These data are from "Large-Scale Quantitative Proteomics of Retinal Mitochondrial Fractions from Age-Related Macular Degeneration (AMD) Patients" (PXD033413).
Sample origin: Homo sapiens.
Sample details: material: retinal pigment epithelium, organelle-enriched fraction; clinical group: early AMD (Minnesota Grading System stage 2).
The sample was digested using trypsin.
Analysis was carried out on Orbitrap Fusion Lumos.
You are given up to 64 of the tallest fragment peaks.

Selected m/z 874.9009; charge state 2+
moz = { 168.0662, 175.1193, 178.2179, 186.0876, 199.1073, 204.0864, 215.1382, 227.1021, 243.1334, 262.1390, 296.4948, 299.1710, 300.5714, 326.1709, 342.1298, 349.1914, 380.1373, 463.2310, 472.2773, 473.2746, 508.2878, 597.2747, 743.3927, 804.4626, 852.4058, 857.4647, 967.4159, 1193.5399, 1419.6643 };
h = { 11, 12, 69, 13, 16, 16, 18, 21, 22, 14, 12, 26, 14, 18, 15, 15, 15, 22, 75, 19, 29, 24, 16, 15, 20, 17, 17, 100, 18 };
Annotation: y10+ (1193.5399); y4+ (508.2878); y10++ (597.2747); b2+ (243.1334); a2+ (215.1382); internal PED (342.1298); y1+ (175.1193)
Call: IESPEPEDTQDGLYR, 0.90
Calculated monoisotopic mass: 1747.7901 Da
Error: -1.6 ppm
Source protein: Membrane-associated phosphatidylinositol transfer protein 2 (PITPNM2, Q9BZ72)
Protein positions: 375-389
Taxon: Homo sapiens
Neutral mass: 1747.787 Da
Order not fixed by the main ion series: I1-E2, S3-E5, P6-D11, G12-Y14